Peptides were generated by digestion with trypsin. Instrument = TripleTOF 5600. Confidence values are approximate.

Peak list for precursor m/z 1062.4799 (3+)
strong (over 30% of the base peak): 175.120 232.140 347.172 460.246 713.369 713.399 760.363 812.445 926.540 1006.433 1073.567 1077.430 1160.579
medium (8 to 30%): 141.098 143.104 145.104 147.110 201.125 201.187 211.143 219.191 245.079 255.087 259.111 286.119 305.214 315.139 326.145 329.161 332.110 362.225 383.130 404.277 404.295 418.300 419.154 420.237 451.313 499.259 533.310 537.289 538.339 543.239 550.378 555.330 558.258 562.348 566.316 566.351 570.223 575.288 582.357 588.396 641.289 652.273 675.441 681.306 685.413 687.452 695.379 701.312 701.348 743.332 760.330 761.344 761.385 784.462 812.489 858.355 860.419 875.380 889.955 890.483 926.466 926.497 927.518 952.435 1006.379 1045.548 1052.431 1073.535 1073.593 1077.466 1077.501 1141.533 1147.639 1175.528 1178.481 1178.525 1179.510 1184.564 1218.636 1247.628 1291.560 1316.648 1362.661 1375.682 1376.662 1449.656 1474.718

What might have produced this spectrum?
(itraq8)-GFGFVNFSSDESASSALTAMDGQDLN(deam)GR
Assignment confidence: 98%

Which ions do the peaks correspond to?
175.120 is y1, 232.140 is y2, 305.214 is whole tag, 332.110 is int(SDE), 347.172 is y3, 460.246 is y4, 538.339 is a3, 558.258 is y5-NH3, 566.316 is b3, 575.288 is y5, 695.379 is b4-H2O, 713.399 is b4, 743.332 is y7-NH3, 760.330 is y15-NH3++, 760.363 is y7, 784.462 is a5, 812.445 is b5, 858.355 is y8-NH3, 875.380 is y8, 926.497 is b6, 1006.433 is y9, 1073.567 is b7, 1077.466 is y10, 1178.525 is y11, 1247.628 is b9, 1362.661 is b10, 1449.656 is y14